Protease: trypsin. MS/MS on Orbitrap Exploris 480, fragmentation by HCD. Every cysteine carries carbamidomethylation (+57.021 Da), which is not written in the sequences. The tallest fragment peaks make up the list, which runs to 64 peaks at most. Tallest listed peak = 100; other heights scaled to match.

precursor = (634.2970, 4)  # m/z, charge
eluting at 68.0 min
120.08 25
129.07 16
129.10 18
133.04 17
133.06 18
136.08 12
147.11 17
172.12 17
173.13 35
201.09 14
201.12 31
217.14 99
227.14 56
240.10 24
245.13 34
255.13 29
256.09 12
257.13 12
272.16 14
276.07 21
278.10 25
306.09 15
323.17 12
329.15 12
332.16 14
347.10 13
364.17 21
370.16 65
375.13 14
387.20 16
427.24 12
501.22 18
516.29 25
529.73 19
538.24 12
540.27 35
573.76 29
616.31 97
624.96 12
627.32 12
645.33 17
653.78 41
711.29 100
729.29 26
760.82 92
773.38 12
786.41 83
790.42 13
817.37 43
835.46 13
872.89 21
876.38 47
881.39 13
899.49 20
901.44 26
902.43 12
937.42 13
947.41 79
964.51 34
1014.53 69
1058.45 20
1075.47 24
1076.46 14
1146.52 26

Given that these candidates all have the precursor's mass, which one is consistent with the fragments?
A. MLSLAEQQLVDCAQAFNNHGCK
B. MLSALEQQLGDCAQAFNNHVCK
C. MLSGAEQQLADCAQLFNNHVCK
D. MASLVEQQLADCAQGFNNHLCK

Pick A, MLSLAEQQLVDCAQAFNNHGCK. b and y ions with a match: 21 for A, 11 for B, 4 for C and 1 for D.

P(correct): 99%
Explained peaks: 147.11 [y1], 364.17 [y3], 501.22 [y4], 876.38 [y7], 947.41 [y8], 1075.47 [y9], 538.24 [y9^2], 1146.52 [y10], 573.76 [y10^2], 653.78 [y11^2], 711.29 [y12^2], 760.82 [y13^2], 817.37 [y14^2], 881.39 [y15^2], 245.13 [b2], 332.16 [b3], 516.29 [b5], 645.33 [b6], 773.38 [b7], 901.44 [b8], 1014.53 [b9], 129.10 [y1-18], 1058.45 [y9-17], 529.73 [y9-17^2], 872.89 [y15-17^2], 427.24 [b4-18], 627.32 [b6-18], 217.14 [a2], 173.13 [internal-LS-28], 201.09 [internal-AE], 201.12 [internal-LS], 257.13 [internal-QQ], 272.16 [internal-SLA], 276.07 [internal-DC], 329.15 [internal-AEQ], 347.10 [internal-DCA], 375.13 [internal-VDC], 120.08 [F immonium], 133.04 [C(cam) immonium]